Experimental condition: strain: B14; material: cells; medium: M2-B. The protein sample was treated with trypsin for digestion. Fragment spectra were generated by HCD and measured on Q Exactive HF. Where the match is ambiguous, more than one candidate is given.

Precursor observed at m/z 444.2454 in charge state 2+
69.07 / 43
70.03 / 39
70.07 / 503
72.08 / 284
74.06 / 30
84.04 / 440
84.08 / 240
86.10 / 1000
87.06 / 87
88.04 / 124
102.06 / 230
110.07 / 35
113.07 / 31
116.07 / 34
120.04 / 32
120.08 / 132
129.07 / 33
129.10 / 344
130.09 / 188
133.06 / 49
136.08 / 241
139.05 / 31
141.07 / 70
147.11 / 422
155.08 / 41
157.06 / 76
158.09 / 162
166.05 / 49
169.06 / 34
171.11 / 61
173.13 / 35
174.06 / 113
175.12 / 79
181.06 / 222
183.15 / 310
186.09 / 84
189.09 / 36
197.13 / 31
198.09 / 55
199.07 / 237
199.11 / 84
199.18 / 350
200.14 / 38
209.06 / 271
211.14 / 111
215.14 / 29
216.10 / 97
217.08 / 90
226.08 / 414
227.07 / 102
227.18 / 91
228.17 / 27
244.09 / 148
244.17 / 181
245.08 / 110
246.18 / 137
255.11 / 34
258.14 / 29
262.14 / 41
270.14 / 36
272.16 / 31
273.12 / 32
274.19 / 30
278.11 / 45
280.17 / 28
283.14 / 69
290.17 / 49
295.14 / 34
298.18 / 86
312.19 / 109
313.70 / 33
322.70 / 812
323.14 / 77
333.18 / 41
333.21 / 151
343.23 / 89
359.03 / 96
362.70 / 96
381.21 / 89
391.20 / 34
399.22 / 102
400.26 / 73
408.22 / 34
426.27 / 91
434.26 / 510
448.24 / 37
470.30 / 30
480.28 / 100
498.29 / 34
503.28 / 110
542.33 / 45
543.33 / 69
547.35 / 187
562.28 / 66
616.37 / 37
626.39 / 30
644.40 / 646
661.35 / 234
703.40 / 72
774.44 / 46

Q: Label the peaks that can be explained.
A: [(147.11, "y1"), (246.18, "y2"), (333.21, "y3"), (434.26, "y4"), (547.35, "y5"), (644.40, "y6"), (322.70, "y6 2+"), (244.09, "b2"), (129.10, "y1-H2O"), (130.09, "y1-NH3"), (228.17, "y2-H2O"), (626.39, "y6-H2O"), (313.70, "y6-H2O 2+"), (226.08, "b2-H2O"), (227.07, "b2-NH3"), (323.14, "b3-H2O"), (102.06, "a1"), (216.10, "a2"), (183.15, "internal PI-CO"), (189.09, "internal TS"), (197.13, "internal IT-H2O"), (211.14, "internal PI"), (215.14, "internal IT"), (312.19, "internal PIT"), (399.22, "internal PITS"), (498.29, "internal PITSV"), (70.07, "immonium P"), (72.08, "immonium V"), (74.06, "immonium T"), (84.04, "immonium E-H2O"), (84.08, "immonium K-NH3"), (86.10, "immonium L/I"), (87.06, "immonium N")]

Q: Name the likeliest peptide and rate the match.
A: ENPITSVK
Assignment confidence: firm, 99%
Other candidates: none close

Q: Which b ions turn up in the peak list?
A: b2.

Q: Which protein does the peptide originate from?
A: Aminopeptidase (PBR_2509, D8DZE9), residues 40 to 47.

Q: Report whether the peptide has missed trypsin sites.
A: None present.